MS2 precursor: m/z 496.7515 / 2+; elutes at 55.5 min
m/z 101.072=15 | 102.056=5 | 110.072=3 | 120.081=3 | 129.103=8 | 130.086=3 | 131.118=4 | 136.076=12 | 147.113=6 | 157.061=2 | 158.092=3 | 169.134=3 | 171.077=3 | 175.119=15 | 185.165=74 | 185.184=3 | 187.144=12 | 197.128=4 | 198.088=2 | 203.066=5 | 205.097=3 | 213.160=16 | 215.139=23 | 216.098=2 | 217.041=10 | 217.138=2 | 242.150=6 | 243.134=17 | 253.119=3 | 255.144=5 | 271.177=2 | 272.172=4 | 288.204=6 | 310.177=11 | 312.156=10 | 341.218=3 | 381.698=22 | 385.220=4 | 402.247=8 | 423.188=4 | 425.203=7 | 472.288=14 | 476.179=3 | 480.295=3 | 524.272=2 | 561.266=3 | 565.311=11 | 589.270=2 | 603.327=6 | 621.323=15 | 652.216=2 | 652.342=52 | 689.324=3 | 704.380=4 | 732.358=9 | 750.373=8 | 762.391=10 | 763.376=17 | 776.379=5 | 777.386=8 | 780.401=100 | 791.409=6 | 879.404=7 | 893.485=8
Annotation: 147.11 = y1, 310.18 = y2, 425.20 = y3, 524.27 = y4, 621.32 = y5, 750.37 = y6, 879.40 = y7, 243.13 = b2, 129.10 = y1-H2O, 130.09 = y1-NH3, 732.36 = y6-H2O, 215.14 = a2, 102.06 = imm(E), 136.08 = imm(Y)
First choice: LEEPVDYK
Reliability: 0.99
PTMs: none
Theoretical neutral mass: 991.4862 Da
Precursor mass error: +2.2 ppm
Bonds covered: 7 of 7
Protein match: Sodium-dependent neutral amino acid transporter SLC6A17 (SLC6A17, Q9H1V8)
Position in protein: 27-34
Protein's organism: Homo sapiens
Cleavage: one end was not made by the enzyme
Residues the ladder does not order: none

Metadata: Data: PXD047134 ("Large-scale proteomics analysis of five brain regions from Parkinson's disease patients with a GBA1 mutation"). organism=Homo sapiens. Sample details: material: brain tissue; clinical group: idiopathic Parkinson's disease. The proteins had been digested by trypsin. The mass spectrometer used was Q Exactive HF, with HCD as the fragmentation method.